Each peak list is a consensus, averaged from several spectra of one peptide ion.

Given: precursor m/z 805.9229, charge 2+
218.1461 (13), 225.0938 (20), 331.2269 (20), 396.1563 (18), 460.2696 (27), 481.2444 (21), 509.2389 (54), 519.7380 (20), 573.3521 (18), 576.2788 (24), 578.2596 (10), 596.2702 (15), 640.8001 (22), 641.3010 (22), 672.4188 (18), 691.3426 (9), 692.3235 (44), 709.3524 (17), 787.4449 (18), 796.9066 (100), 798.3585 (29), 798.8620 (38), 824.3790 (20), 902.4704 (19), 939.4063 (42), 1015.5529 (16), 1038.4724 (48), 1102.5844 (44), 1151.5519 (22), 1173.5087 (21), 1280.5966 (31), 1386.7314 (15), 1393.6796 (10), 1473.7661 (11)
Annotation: y2 +AK at 218.1461, y3 +I at 331.2269, y4 +E at 460.2696, y5 +I at 573.3521, y6 +V at 672.4188, y7 +D at 787.4449, y8 +D at 902.4704, y9 +L at 1015.5529, y10 +S at 1102.5844, y13 +GNI at 1386.7314, y14 +S at 1473.7661, b2 +HS at 225.0938, b4 +GN at 396.1563, b5 +I at 509.2389, b6 +S at 596.2702, b7 +L at 709.3524, b8 +D at 824.3790, b9 +D at 939.4063, b10 +V at 1038.4724, b10(2+) at 519.7380, b11 +I at 1151.5519, b11(2+) at 576.2788, b12 +E at 1280.5966, b12(2+) at 640.8001, b13 +I at 1393.6796, b6-18 at 578.2596, b7-18 at 691.3426, b7-17 at 692.3235, a5 at 481.2444, parent-18(2+) at 796.9066, b12(2+) iso1 at 641.3010
Proposed peptide: HSGNISLDDVIEIAK (0.99)
Modified residues: none; Chemical formula: C69H115N19O25; Calculated monoisotopic mass: 1609.8312 Da; Order not shown by the fragments: G3-N4, A14-K15

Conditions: The sample was prepared from Zea mays. Fragment ions were generated by CID.